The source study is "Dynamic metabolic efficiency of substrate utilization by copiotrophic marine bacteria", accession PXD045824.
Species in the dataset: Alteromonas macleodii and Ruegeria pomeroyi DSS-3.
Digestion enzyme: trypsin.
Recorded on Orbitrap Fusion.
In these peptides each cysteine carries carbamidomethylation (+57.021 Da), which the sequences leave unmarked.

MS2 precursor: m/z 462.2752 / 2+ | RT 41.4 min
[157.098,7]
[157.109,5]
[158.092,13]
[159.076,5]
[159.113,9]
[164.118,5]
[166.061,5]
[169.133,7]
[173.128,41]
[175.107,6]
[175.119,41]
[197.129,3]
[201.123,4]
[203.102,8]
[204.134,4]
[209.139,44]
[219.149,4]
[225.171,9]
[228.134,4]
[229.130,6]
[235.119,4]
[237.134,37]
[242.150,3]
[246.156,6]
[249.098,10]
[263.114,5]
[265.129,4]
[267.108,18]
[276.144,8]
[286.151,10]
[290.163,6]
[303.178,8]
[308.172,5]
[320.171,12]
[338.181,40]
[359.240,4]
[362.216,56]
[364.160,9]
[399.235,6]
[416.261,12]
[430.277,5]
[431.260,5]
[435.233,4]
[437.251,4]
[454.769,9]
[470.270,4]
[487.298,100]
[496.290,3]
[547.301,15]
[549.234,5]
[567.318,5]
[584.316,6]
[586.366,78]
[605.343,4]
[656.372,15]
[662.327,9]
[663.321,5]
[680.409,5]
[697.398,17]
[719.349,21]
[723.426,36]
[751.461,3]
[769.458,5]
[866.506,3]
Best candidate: TVHVALGAR
Assignment confidence: high
Mods: none; Molecular formula: C40H70N14O11; Calculated monoisotopic mass: 922.5348 Da; Source protein: 3-dehydroquinate synthase (aroB, Q5LSX9); Protein positions: 4-12; Species: Ruegeria pomeroyi; Neutral mass: 922.536 Da; Residues whose order the peaks leave open: T1-V2
Assignments: y1 +R (175.119); y2 +A (246.156); y3 +G (303.178); y4 +L (416.261); y5 +A (487.298); y6 +V (586.366); y7 +H (723.426); y7^2+ (362.216); b2 +TV (201.123); b3 +H (338.181); b4 +V (437.251); y1-H2O (157.109); y1-NH3 (158.092); y2-NH3 (229.130); y3-NH3 (286.151); y4-NH3 (399.235); y5-NH3 (470.270); b3-H2O (320.171); a2 (173.128); internal VH-CO (209.139); internal VH (237.134); internal ALG (242.150); internal HVA (308.172)